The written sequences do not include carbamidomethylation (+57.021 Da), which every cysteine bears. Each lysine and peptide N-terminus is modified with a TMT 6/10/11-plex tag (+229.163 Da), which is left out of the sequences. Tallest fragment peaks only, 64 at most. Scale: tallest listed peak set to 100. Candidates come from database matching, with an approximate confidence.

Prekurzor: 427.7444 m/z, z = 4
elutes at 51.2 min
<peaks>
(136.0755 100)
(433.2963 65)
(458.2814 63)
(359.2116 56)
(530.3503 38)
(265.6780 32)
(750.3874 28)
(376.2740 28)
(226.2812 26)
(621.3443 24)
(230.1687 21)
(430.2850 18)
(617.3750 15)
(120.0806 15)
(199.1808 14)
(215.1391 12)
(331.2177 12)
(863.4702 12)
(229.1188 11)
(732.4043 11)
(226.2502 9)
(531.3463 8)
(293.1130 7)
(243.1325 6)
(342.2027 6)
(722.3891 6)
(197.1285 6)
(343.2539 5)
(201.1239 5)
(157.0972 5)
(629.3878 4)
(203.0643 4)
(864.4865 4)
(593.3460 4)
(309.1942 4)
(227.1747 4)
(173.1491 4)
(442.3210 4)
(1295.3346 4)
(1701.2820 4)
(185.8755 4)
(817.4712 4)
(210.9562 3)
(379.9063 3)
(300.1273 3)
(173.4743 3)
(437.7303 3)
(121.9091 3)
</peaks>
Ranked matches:
1. EVYELLDSPGK (secure, 99%)
Formula: C72[13C]8H128N14[15N]2O24
Precursor mass error: -0.7 ppm
Intensity explained: 83%
Bonds covered: 10 of 10
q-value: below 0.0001
Source protein: Bifunctional phosphoribosylaminoimidazole carboxylase/phosphoribosylaminoimidazole succinocarboxamide synthetase (PAICS, P22234)
Protein positions: 20-30
Neutral mass: 1706.948 Da
Order not shown by the fragments: none
Fragment assignments:
376.2740,y1
433.2963,y2
530.3503,y3
265.6780,y3^2
617.3750,y4
309.1942,y4^2
732.4043,y5
359.2116,b1
458.2814,b2
621.3443,b3
750.3874,b4
863.4702,b5
331.2177,a1
430.2850,a2
593.3460,a3
722.3891,a4
199.1808,internal-LL-CO
201.1239,internal-LD-CO
203.0643,internal-DS
215.1391,internal-EL-CO
227.1747,internal-LL
229.1188,internal-LD
243.1325,internal-EL
293.1130,internal-YE
342.2027,internal-LLD
136.0755,immonium Y
230.1687,cleaved tag

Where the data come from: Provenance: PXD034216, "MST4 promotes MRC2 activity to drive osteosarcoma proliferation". Taxonomy: Homo sapiens. The sample: strain: SaOS-2; material: osteosarcoma cells; tmt mix: MST4 overexpression and empty vector control, three replicates each. Proteins were subjected to digestion with trypsin. Acquisition: HCD on Orbitrap Fusion.